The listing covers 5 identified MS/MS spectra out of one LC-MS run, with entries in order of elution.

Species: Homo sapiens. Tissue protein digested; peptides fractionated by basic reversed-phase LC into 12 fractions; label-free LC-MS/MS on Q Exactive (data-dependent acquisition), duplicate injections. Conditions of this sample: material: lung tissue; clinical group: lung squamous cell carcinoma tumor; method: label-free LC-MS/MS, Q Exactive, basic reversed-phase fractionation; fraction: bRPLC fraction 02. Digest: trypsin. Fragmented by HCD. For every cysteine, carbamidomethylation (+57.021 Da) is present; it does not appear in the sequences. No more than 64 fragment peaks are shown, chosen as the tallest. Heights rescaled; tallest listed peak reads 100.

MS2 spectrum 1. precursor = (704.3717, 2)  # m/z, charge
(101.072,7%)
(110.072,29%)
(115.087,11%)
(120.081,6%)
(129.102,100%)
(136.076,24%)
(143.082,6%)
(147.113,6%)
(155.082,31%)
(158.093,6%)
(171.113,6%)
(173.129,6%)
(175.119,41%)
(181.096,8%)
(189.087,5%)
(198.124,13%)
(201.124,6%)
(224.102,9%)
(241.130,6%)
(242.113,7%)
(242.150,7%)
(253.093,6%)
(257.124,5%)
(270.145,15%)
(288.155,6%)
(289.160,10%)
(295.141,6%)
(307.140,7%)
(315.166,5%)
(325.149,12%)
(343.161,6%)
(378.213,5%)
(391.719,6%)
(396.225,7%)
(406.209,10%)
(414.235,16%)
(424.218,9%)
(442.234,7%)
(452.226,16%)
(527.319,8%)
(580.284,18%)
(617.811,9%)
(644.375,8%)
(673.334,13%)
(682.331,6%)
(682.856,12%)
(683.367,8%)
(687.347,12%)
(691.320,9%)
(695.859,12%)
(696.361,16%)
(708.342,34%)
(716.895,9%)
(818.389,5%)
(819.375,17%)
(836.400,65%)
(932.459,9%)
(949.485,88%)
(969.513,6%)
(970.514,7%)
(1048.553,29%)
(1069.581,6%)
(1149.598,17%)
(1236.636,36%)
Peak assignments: 175.12 y1 +R, 289.16 y2 +N, 452.23 y3 +Y, 580.28 y4 +Q, 708.34 y5 +Q, 836.40 y6 +Q, 949.49 y7 +L, 1048.55 y8 +V, 1149.60 y9 +T, 1236.64 y10 +S, 158.09 y1-NH3, 691.32 y5-NH3, 819.38 y6-NH3, 932.46 y7-NH3, 241.13 b2-H2O, 242.11 b2-NH3, 343.16 b3-NH3, 442.23 b4-NH3, 683.37 b6-NH3, 695.86 precursor-NH3++, 173.13 int TV-CO, 189.09 int ST, 201.12 int TV, 242.15 int LQ, 257.12 int QQ, 270.15 int STV-H2O, 288.16 int STV, 101.07 imm Q, 136.08 imm Y, 696.36 precursor-NH3++ iso1
First choice: (+43.01)-KSTVLQQQYNR
Chance of being right: 99%
Mods: carbamylation on the N-terminus; Calculated monoisotopic mass: 1406.7266 Da; Intensity explained: 57%; Cleavages seen: 10 of 10; Order not fixed by the main ion series: none

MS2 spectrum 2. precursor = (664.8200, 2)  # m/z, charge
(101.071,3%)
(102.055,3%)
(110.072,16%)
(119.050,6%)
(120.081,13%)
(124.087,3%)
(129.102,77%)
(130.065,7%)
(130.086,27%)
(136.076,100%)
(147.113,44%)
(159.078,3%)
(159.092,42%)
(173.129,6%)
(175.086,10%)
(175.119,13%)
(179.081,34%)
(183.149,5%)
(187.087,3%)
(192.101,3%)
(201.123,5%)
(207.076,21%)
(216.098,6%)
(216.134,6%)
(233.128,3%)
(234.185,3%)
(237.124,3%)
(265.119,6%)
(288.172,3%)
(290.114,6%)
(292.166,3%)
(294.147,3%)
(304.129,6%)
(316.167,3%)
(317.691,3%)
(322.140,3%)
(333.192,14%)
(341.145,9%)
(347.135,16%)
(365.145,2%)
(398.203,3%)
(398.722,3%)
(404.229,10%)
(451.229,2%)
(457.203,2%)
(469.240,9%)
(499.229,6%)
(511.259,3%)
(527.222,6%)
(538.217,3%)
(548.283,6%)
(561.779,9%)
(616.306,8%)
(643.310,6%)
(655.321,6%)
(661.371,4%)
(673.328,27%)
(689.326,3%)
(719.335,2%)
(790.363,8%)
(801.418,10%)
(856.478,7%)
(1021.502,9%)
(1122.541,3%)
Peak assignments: 147.11 y1 +K, 333.19 y2 +W, 404.23 y3 +A, 616.31 y5 +PD, 673.33 y6 +G, 801.42 y7 +K, 1021.50 y9 +GY, 511.26 y9++, 1122.54 y10 +T, 561.78 y10++, 207.08 b1 +(+43.01)-Y, 365.15 b3 +TG, 129.10 y1-H2O, 130.09 y1-NH3, 316.17 y2-NH3, 655.32 y6-H2O, 290.11 b2-H2O, 347.14 b3-H2O, 179.08 a1, 292.17 int YK, 304.13 int TGY-H2O, 322.14 int TGY, 341.15 int GPDA, 398.20 int KGPD, 136.08 imm Y, 159.09 imm W
First choice: (+43.01)-YTGYKGPDAWK
Chance of being right: 99%
Mods: carbamylation on the N-terminus; Calculated monoisotopic mass: 1327.6197 Da; Intensity explained: 71%; Cleavages seen: 9 of 10; Order not fixed by the main ion series: P7-D8

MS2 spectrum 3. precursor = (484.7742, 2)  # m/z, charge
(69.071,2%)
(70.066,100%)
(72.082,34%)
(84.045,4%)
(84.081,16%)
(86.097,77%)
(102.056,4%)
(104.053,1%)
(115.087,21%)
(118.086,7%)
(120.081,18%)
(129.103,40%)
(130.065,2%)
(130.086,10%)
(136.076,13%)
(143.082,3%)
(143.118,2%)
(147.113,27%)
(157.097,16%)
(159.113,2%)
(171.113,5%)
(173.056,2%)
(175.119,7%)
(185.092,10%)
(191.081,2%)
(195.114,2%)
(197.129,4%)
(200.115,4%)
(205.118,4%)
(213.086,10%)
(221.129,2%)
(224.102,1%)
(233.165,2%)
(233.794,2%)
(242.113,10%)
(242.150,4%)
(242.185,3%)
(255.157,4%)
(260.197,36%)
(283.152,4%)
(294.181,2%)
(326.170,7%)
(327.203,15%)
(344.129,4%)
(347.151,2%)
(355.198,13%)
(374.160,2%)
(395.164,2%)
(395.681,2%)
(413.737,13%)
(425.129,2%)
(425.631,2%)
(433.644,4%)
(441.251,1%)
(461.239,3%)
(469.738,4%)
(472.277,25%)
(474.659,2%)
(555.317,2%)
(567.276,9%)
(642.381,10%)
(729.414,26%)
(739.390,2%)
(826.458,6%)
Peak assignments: 147.11 y1 +K, 260.20 y2 +L, 472.28 y4 +PD, 642.38 y6 +GL, 729.41 y7 +S, 413.74 y8++ +P, 143.08 b1 +(+43.01)-V, 129.10 y1-H2O, 130.09 y1-NH3, 242.19 y2-H2O, 115.09 a1, 143.12 int GL-CO, 157.10 int PS-CO, 171.11 int GL, 185.09 int PS, 213.09 int PD, 224.10 int PSG-H2O, 242.11 int PSG, 326.17 int LPD, 355.20 int PSGL, 567.28 int PSGLPD, 70.07 imm P, 72.08 imm V, 84.08 imm K-NH3, 86.10 imm L/I
First choice: (+43.01)-VPSGLPDLK
Chance of being right: 99%
Mods: carbamylation on the N-terminus; Calculated monoisotopic mass: 967.5338 Da; Intensity explained: 78%; Cleavages seen: 6 of 8; Order not fixed by the main ion series: G4-L5, P6-D7

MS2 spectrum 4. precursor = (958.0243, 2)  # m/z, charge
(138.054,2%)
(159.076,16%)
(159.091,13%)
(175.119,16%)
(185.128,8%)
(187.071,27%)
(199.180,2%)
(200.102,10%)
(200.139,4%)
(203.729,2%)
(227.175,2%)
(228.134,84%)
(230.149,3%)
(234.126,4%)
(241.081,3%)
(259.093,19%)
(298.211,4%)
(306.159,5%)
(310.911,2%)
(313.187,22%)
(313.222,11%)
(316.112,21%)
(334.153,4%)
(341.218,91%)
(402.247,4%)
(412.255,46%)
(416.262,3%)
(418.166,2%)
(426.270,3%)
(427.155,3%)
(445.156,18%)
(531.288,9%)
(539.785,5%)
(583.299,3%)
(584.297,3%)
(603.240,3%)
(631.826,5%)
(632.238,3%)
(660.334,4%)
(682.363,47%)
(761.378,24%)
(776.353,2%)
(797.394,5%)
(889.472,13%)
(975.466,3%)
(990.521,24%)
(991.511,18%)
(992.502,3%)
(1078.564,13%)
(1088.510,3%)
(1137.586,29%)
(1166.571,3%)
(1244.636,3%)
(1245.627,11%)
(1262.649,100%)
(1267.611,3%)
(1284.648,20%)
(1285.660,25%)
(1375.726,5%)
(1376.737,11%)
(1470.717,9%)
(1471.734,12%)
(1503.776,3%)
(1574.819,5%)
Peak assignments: 175.12 y1 +R, 416.26 y3 +QL, 682.36 y5 +HE, 797.39 y6 +D, 1078.56 y9 +PAI, 539.79 y9++, 583.30 y10++ +S, 1262.65 y11 +P, 631.83 y11++, 1375.73 y12 +L, 1574.82 y14 +AQ, 228.13 b2 +(+43.01)-AL, 341.22 b3 +I, 412.26 b4 +A, 1244.64 y11-H2O, 1245.63 y11-NH3, 200.14 a2, 313.22 a3, 185.13 int IA, 199.18 int LI-CO, 200.10 int AQ, 227.18 int LI, 298.21 int LIA, 313.19 int IAQ, 426.27 int LIAQ
First choice: (+43.01)-ALIAQLPSPAIDHEQLR
Chance of being right: 99%
Mods: carbamylation on the N-terminus; Calculated monoisotopic mass: 1914.0323 Da; Intensity explained: 58%; Cleavages seen: 11 of 16; Order not fixed by the main ion series: A1-L2, P9-I11, H13-E14, Q15-L16
Probable second peptide in the scan: DAEEWFFTKTEELNR, charge 2, m/z 957.95; its peaks: 187.07 b2, 316.11 b3, 402.25 y3, 445.16 b4, 531.29 y4, 660.33 y5, 761.38 y6, 889.47 y7, 990.52 y8, 1137.59 y9

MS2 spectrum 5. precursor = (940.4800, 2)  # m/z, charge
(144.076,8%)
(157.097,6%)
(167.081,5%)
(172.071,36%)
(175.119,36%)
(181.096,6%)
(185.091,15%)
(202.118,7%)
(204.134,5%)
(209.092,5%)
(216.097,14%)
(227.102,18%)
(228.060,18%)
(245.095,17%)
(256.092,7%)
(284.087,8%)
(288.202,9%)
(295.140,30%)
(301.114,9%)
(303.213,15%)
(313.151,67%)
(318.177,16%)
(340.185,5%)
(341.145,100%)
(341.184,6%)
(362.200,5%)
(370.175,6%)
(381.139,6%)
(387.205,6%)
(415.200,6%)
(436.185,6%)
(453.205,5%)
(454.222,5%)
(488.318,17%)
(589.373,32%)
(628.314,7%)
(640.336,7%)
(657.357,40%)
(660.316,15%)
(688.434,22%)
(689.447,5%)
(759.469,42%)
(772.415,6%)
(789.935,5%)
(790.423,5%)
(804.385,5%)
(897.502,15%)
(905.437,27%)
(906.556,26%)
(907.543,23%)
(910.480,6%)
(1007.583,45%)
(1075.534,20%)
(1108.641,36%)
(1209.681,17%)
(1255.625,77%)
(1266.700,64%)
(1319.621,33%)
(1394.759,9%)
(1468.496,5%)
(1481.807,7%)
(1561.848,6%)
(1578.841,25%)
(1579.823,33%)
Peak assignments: 175.12 y1 +R, 288.20 y2 +L, 488.32 y4 +SI, 589.37 y5 +T, 688.43 y6 +V, 759.47 y7 +A, 1007.58 y9 +TF, 1108.64 y10 +T, 1209.68 y11 +T, 1266.70 y12 +G, 1394.76 y13 +Q, 1481.81 y14 +S, 1578.84 y15 +P, 789.94 y15++, 172.07 b1 +(+43.01)-Q, 301.11 b2 +E, 284.09 b2-NH3, 381.14 b3-NH3, 144.08 a1, 370.18 a3, 295.14 int PSQ-H2O, 313.15 int PSQ
First choice: (+43.01)-QEPSQGTTTFAVTSILR picked at isotope +1
Chance of being right: 90%
Mods: carbamylation on the N-terminus; Calculated monoisotopic mass: 1877.9483 Da; Intensity explained: 45%; Cleavages seen: 14 of 16; Order not fixed by the main ion series: T9-F10, S14-I15